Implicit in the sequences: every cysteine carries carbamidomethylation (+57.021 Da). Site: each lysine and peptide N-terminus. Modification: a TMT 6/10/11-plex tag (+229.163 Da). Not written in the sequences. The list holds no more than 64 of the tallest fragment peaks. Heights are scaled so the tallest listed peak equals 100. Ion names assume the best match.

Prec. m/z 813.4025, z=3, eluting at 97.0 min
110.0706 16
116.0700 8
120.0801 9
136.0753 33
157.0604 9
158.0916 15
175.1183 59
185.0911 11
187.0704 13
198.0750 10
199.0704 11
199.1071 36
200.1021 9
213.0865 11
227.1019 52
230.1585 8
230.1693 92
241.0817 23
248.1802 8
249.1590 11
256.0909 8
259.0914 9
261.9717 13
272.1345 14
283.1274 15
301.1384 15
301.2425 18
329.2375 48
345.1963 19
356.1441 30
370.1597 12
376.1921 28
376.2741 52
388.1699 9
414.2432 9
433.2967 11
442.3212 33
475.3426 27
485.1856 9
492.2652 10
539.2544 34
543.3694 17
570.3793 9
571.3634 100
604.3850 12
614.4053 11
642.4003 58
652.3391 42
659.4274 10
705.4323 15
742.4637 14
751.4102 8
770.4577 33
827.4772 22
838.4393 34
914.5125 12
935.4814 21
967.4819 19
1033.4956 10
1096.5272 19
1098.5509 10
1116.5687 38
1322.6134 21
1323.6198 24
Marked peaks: 136.0753 = Imm-Y, 158.0916 = y1-NH3, 175.1183 = y1, 185.0911 = int(DP-CO), 199.1071 = int(PE-CO), 200.1021 = int(AQ), 213.0865 = int(DP), 227.1019 = int(PE), 230.1693 = tag ion, 241.0817 = int(EE-H2O), 259.0914 = int(EE), 272.1345 = y2-NH3, 301.2425 = a1, 329.2375 = b1, 356.1441 = int(PEE), 376.1921 = y3, 442.3212 = b2, 485.1856 = int(PEEE), 539.2544 = y4, 543.3694 = a3, 571.3634 = b3, 614.4053 = a4, 642.4003 = b4, 652.3391 = y5, 742.4637 = a5, 751.4102 = y6, 770.4577 = b5, 827.4772 = b6, 838.4393 = y7, 914.5125 = b7, 967.4819 = y8, 1096.5272 = y9, 1098.5509 = b9-H2O, 1116.5687 = b9, 1322.6134 = y11, 1323.6198 = y11 iso1
Plausible peptides:
- VLQ(deam)AQGSSDPEEESVLYSNR	almost certain
Chemical formula: C100[13C]4H165N26[15N]O40
Bond coverage: 16 of 19
Taxon: Homo sapiens
Residues the ladder does not order: S8-D9, P10-E11, S18-N19

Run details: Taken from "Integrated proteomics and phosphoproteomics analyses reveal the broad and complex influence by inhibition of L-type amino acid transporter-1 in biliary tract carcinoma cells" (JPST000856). Sample organism: Homo sapiens. Enzymatic digestion was performed using trypsin. Instrument = Q Exactive.